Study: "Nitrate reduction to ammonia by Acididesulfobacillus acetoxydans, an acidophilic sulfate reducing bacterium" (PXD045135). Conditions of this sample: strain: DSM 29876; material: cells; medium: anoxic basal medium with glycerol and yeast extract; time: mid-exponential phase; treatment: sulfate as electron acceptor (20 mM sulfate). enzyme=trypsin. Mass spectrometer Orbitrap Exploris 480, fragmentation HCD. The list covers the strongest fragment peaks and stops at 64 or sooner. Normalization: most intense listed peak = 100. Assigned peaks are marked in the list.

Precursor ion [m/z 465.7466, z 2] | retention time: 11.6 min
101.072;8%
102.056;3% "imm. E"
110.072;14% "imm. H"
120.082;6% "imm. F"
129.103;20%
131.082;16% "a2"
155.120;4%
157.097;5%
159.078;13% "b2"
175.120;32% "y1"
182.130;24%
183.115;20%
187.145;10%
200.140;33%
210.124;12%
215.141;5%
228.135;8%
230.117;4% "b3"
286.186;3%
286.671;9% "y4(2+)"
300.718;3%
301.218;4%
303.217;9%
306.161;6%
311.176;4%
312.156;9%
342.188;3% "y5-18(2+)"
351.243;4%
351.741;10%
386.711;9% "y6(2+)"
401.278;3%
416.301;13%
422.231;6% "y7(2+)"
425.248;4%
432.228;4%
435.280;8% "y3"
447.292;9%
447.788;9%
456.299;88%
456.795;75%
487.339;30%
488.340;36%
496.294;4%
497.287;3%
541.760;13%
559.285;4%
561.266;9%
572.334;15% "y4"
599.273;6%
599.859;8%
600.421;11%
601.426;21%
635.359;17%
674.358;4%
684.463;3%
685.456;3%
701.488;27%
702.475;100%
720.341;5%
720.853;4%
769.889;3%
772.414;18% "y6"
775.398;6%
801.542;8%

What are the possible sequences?
SAAEHFLR, confident, 98%

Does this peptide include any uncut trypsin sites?
No site was missed.